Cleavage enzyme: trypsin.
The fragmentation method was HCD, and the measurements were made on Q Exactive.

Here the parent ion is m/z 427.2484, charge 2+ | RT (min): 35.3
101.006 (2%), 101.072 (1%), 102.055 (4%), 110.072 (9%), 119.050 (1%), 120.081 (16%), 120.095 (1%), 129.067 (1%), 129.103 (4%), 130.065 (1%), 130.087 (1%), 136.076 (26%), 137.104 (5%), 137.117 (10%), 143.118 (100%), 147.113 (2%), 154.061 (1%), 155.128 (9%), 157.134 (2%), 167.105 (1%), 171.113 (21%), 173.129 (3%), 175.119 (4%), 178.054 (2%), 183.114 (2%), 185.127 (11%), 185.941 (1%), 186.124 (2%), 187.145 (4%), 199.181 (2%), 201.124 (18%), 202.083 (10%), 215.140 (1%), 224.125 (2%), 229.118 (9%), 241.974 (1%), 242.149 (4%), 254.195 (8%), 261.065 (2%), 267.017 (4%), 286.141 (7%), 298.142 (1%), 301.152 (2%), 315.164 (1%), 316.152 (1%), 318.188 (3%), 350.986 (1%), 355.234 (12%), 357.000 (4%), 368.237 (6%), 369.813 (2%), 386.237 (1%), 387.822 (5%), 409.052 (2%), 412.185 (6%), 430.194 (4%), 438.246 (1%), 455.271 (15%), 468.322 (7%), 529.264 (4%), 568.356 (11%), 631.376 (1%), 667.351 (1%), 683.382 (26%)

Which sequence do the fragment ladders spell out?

Since the precursor at m/z 427.2484 has charge 2+, its neutral mass is 852.482 Da.

y fragments, read from the C-terminus, starting with one water and one proton (19.018):
y1 155.128: +136.110 = K(+8.01)
y2 254.195: +99.067 = V
y3 368.237: +114.042 = N
y4 455.271: +87.034 = S
y5 568.356: +113.085 = L/I
y6 683.382: +115.026 = D
Subtract the last y ion from the whole peptide (MH+): 170.11 = a gap that could be A + V, or G + L/I

Series: b; read from: N-terminus; start: a proton (1.007):
b2 171.113: +170.106 = a gap that could be A + V, or G + L/I
b3 286.141: +115.028 = D

From these steps alone: (170.106 Da)DLSNVK[Label:13C(6)15N(2)]. Leu and Ile weigh the same, so both are written L.

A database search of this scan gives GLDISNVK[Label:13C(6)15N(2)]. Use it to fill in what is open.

GL accounts for the 170.106 gap (calc. 170.106).
Peptide mass: 852.480 Da (calculated).

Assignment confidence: firm
Peaks accounted for:
y1-H2O 137.117
a2 143.118
y1 155.128
b2 171.113
internal IS-CO 173.129
internal IS-H2O 183.114
internal IS 201.124
internal SN 202.083
internal LD 229.118
y2 254.195
b3 286.141
internal DIS-H2O 298.142
internal SNV 301.152
internal DIS 316.152
y3 368.237
internal DISN 430.194
y4-NH3 438.246
y4 455.271
y5 568.356
y6 683.382